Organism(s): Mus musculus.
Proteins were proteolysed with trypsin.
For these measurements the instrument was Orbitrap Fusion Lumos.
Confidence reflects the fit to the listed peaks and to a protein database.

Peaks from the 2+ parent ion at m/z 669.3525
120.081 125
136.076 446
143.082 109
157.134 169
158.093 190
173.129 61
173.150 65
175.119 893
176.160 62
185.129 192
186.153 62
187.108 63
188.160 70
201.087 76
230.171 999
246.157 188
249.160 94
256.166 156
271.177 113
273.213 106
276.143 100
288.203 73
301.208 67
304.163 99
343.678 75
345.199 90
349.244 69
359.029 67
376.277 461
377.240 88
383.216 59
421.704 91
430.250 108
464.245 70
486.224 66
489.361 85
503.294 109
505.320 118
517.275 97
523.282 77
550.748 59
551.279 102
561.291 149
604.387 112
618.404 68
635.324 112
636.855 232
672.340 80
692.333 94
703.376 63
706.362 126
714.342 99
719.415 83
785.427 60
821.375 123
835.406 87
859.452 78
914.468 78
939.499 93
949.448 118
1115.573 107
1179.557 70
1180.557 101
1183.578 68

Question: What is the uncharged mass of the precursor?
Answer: Evaluating 2 × (m/z − 1.00728) gives 1336.690 Da.

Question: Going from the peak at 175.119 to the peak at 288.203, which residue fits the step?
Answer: The observed gap, 113.084, agrees with the residue mass of leucine or isoleucine (L/I), 113.084.

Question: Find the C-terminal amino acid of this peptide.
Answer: Arginine, R.

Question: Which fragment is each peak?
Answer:
m/z 175.119: y(1) +R
m/z 288.203: y(2) +L
m/z 503.294: y(4) +NT
m/z 703.376: y(6) +AE
m/z 377.240: b(1) +[TMT6plex]-F
m/z 635.324: b(3) +EE
m/z 706.362: b(4) +A
m/z 835.406: b(5) +E
m/z 949.448: b(6) +N
m/z 158.093: y(1)-NH3
m/z 271.177: y(2)-NH3
m/z 343.678: y(6)-NH3^2
m/z 349.244: a(1)
m/z 120.081: immonium F
m/z 230.171: intact tag

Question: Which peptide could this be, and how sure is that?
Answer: [TMT6plex]-FEEAENTLR, 0.99

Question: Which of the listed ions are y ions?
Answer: y1, y2, y4 and y6.

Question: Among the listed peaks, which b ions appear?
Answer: b1, b3, b4, b5 and b6.

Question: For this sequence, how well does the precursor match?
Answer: The theoretical m/z is 669.3486, which gives an error of +5.9 ppm.

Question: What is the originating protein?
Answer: Clusterin-associated protein 1 (Cluap1, Q8R3P7), residues 284 to 292.